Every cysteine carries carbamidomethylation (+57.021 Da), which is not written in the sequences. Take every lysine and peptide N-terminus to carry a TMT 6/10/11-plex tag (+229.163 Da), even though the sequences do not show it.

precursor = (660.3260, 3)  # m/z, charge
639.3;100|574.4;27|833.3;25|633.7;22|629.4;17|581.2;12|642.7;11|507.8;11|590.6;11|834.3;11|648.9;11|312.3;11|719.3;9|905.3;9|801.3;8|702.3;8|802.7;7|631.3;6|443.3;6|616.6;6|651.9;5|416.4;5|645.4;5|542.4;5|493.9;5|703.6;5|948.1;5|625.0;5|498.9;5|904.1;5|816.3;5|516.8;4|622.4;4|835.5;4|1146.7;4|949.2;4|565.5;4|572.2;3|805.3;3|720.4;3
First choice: NVFENPTM[Oxidation]VQFDHR
Reliability: near certain, 99%
Mods: oxidation on M8; Molecular formula: C84[13C]4H132N23[15N]O26S; Calculated mass: 1977.9570 Da; Explained intensity: 50%; Protein: Heme A synthase COX15 (COX15, Q7KZN9); Taxon: Homo sapiens; Residues whose order the peaks leave open: N1-V2, F3-E4, P6-M8, F11-D12, H13-R14
Explained peaks:
639.3;100 b9^2|574.4;27 ?|833.3;25 b5|633.7;22 ?|629.4;17 ?|581.2;12 b8-H2O^2 or b8-NH3^2|642.7;11 ?|507.8;11 ?|590.6;11 ?|834.3;11 b5 13C|648.9;11 ?|312.3;11 y2|719.3;9 b4|905.3;9 ?|801.3;8 y6|702.3;8 y5|802.7;7 ?|631.3;6 ?|443.3;6 b2|616.6;6 ?|651.9;5 ?|416.4;5 ?|645.4;5 ?|542.4;5 ?|493.9;5 ?|703.6;5 b10^2|948.1;5 ?|625.0;5 ?|498.9;5 ?|904.1;5 ?|816.3;5 b5-NH3|516.8;4 ?|622.4;4 ?|835.5;4 ?|1146.7;4 y9|949.2;4 ?|565.5;4 ?|572.2;3 ?|805.3;3 ?|720.4;3 b4 13C

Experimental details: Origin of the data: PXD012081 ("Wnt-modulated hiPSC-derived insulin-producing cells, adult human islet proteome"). Taxonomy: Homo sapiens. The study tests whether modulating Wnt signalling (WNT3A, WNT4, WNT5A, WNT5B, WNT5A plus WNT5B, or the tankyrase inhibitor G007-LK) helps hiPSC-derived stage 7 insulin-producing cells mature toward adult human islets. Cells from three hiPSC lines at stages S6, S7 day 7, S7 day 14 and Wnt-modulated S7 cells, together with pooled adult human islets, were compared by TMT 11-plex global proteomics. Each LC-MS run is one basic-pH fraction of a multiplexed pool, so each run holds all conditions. Protease for the digest: trypsin. Acquisition: CID on Orbitrap Fusion. Low-resolution MS/MS; allow 0.5 m/z on fragment masses.